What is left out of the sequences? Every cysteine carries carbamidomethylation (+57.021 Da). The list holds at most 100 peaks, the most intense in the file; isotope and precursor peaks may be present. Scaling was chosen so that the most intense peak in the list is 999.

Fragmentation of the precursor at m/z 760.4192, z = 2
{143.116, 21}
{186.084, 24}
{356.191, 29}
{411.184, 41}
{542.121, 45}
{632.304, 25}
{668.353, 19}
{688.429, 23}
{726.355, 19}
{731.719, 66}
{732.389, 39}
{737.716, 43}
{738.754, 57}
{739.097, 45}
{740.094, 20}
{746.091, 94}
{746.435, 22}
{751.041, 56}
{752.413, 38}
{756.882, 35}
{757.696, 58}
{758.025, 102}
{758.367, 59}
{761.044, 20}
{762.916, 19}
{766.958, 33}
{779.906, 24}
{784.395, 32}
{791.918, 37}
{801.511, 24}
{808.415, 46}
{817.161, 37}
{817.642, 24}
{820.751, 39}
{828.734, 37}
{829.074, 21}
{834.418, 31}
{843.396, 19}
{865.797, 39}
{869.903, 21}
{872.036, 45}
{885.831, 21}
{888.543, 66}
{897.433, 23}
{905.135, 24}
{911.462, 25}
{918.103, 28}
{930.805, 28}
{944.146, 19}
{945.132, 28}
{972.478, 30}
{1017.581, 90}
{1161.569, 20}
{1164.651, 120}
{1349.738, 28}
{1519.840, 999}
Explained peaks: 688.43 y6 | 801.51 y7 | 888.54 y8 | 1017.58 y9 | 1164.65 y10 | 1349.74 y12 | 356.19 b4 | 632.30 b6 | 1161.57 b11 | 143.12 a2 | 1519.84 prec
Top candidate: AVNAFESLTDIIVK
Estimated confidence: strong, 90%
Theoretical neutral mass: 1518.8294 Da
Matched intensity: 47%
Backbone bonds with an ion: 7 of 13
Organism: Cuniculiplasma divulgatum
Measured neutral mass: 1518.824 Da
Stretches of unproven order: A1-V2, N3-A4, T9-I11, I12-K14

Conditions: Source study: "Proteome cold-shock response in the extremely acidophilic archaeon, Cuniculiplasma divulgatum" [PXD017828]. Sampled organism(s): Cuniculiplasma divulgatum. Conditions of this sample: strain: S5 (JCM 30642T); material: cells; medium: modified DSMZ medium 88. The proteins were cleaved with trypsin.